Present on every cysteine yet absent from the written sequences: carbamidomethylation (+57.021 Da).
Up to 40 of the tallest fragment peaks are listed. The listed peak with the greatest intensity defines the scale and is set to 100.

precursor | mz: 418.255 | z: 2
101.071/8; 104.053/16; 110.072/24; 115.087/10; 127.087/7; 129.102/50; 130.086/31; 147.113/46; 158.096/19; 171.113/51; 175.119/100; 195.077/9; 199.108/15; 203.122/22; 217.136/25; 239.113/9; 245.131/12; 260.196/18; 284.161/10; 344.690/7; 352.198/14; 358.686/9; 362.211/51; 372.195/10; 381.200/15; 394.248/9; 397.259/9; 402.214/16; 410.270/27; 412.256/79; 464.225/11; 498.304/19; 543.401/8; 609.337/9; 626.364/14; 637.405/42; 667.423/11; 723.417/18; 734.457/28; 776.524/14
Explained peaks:
- y(1)-H2O, 129.10
- y(1)-NH3, 130.09
- y(1), 147.11
- a(2), 171.11
- b(2), 199.11
- y(4)-H2O, 394.25
- y(4), 412.26
- y(6), 637.41
- y(7), 734.46
Peptide matches: {"TPPKPPAK": "95%"}
Elemental formula: C39H66N10O10; Source protein: Nucleolar and coiled-body phosphoprotein 1 (Nolc1, P41777); Location: 493-500; Precursor neutral mass: 834.495 Da; Stretches of unproven order: P3-K4, P5-A7

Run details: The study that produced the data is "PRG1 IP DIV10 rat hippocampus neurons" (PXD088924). Sample origin: Rattus norvegicus. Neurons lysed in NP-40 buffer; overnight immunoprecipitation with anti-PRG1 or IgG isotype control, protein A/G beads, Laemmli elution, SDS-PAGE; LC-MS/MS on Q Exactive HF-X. Sample details: material: primary hippocampal neurons, immunoprecipitate; time: 10 days in vitro. Peptides were produced with trypsin as the protease. The spectra were recorded on Q Exactive HF-X. Where isotope peaks gave a fragment's charge, it was converted to its singly charged m/z.